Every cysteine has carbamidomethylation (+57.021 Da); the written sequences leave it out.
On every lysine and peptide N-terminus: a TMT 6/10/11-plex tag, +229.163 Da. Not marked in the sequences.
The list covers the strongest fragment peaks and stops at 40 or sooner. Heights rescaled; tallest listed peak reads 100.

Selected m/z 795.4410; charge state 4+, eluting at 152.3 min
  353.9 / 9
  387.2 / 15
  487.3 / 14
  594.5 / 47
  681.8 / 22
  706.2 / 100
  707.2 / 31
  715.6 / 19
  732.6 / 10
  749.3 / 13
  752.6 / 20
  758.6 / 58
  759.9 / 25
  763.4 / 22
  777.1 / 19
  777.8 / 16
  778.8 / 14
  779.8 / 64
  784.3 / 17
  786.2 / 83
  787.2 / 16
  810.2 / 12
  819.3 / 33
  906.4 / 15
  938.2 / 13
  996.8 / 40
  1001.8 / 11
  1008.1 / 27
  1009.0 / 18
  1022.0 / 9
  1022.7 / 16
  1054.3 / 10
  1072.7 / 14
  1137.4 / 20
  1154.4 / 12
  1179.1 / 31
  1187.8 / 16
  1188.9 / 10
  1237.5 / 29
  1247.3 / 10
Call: KVSVTVDYIRPASPATETVPAFSER
Conf.: 99%
Mods: only the fixed ones
Chemical formula: C137[13C]8H234N34[15N]2O43
Theoretical neutral mass: 3177.7440 Da
Source protein: Staphylococcal nuclease domain-containing protein 1 (Snd1, Q66X93)
Protein positions: 413-437
Protein's organism: Rattus norvegicus
Neutral mass: 3177.735 Da
Peak identities:
m/z 706.2: y6
m/z 353.9: y6^2
m/z 906.4: y8
m/z 996.8: y18^2
m/z 1054.3: y19^2
m/z 1154.4: y21^2
m/z 1247.3: y23^2
m/z 387.2: b3^2
m/z 487.3: b5^2
m/z 594.5: b7^2
m/z 732.6: b9^2
m/z 938.2: b13^2
m/z 1022.0: b15^2
m/z 681.8: b15^3
m/z 715.6: b16^3
m/z 1137.4: b17^2
m/z 758.6: b17^3
m/z 1237.5: b19^2
m/z 1072.7: b6 or b16^2
m/z 1179.1: b18-H2O^2 or b18-NH3^2
m/z 1187.8: b18^2 or b7
m/z 707.2: y6 13C

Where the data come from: The material is from Rattus norvegicus. Experimental condition: strain: Han Wistar (RjHan:WI); time: 12 weeks on diet; diet: CDAA and CSAA animals mixed in one TMT plex. Enzymatic digestion was performed using trypsin. Note that the data were acquired on Orbitrap Fusion Lumos with CID fragmentation. Fragment masses are of low resolution, good to about 0.5 m/z.